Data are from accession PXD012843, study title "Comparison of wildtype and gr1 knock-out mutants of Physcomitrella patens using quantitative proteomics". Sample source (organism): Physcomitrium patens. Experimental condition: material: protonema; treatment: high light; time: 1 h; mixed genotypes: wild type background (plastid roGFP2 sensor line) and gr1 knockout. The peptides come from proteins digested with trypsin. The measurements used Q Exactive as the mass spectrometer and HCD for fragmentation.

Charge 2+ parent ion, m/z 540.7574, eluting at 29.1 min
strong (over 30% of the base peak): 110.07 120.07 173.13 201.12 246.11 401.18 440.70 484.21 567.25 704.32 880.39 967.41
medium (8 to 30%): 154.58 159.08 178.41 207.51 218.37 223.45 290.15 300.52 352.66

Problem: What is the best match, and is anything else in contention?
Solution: {"LSGGDHIHSGT": 0.99}

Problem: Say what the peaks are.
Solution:
* 110.07 = immonium H
* 120.07 = y1
* 159.08 = y2-H2O
* 173.13 = a2
* 201.12 = b2
* 246.11 = y3-H2O
* 401.18 = y4
* 440.70 = y9^2
* 484.21 = y10^2
* 567.25 = b6
* 880.39 = y9
* 967.41 = y10